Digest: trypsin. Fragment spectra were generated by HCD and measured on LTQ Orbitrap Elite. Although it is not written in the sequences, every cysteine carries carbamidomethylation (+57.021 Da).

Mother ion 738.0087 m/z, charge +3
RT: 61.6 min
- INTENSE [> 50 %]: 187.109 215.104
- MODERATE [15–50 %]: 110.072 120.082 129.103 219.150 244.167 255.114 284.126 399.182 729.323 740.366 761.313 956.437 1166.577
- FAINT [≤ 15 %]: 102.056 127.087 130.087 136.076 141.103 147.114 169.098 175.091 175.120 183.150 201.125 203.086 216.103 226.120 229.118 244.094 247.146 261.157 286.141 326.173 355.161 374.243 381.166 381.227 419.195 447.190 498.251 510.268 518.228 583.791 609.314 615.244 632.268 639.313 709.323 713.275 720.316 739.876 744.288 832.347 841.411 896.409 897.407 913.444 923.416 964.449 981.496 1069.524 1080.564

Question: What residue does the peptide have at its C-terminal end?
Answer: K = lysine.

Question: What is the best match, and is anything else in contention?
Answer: DVAPADYANEPIDTTEEHPK, confident

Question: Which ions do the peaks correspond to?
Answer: imm E = 102.06; imm H = 110.07; y_1-H2O = 129.10; y_1-NH3 = 130.09; imm Y = 136.08; AP-CO internal = 141.10; y_1 = 147.11; AP internal = 169.10; a_2 = 187.11; ID-CO internal = 201.13; b_2 = 215.10; ID internal = 229.12; NE internal = 244.09; y_2 = 244.17; PAD internal = 284.13; b_3 = 286.14; PID internal = 326.17; APAD internal = 355.16; y_3 = 381.23; PADY internal = 447.19; y_4 = 510.27; PADYA internal = 518.23; y_10++ = 583.79; PADYAN internal = 632.27; y_5 = 639.31; y_6 = 740.37; y_7 = 841.41; y_8 = 956.44; y_9 = 1069.52; y_10 = 1166.58

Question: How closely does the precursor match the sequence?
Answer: The error is +3.4 ppm relative to the theoretical m/z of 738.0062.

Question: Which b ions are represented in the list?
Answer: b2 and b3.